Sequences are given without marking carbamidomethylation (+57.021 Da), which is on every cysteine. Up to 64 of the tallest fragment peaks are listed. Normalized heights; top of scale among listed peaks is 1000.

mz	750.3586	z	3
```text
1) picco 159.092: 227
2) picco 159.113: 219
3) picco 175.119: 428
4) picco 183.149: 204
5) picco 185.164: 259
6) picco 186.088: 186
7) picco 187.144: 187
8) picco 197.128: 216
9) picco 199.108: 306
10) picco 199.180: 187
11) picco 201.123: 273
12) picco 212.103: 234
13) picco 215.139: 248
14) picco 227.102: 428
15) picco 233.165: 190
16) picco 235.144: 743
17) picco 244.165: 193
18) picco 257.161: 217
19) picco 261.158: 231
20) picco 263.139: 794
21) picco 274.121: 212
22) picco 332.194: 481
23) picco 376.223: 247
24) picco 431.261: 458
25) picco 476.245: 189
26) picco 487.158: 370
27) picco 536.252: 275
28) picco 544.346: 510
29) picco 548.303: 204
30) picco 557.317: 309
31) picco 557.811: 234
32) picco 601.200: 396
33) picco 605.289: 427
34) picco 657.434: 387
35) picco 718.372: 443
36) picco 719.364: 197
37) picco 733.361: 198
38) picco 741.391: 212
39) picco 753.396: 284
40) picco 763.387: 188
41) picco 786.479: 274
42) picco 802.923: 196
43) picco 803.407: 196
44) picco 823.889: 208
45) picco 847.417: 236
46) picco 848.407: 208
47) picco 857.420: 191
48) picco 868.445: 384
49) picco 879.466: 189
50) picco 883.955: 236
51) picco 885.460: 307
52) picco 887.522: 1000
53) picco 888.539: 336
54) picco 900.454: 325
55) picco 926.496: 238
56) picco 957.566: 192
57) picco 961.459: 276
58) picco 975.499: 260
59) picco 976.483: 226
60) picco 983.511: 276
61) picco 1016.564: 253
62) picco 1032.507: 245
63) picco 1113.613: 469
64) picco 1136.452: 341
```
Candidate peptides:
* YVLCPNCDNPETELLVNAK, probability 99%
Mods: only the fixed ones
Molecular formula: C96H153N25O33S2
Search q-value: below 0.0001
Protein match: Eukaryotic translation initiation factor 5 (A0A7M7QHD9)
Species: Nasonia vitripennis
Stretches of unproven order: Y1-V2, P5-N9, N17-K19
Ion assignments:
| m/z | ion |
|---|---|
| 201.123 | y2-NH3 |
| 235.144 | a2 |
| 263.139 | b2 |
| 332.194 | y3 |
| 376.223 | b3 |
| 431.261 | y4 |
| 487.158 | int. PNCD |
| 536.252 | b4 |
| 544.346 | y5 |
| 548.303 | y10-H2O^2 |
| 557.317 | y10^2 |
| 601.200 | int. PNCDN |
| 657.434 | y6 |
| 786.479 | y7 |
| 848.407 | y15-H2O^2 |
| 857.420 | y15^2 |
| 887.522 | y8 |
| 1016.564 | y9 |
| 1113.613 | y10 |
| 1136.452 | b9 |

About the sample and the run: The origin of the sample is Nasonia vitripennis. enzyme=trypsin. The peptides were measured on Q Exactive HF.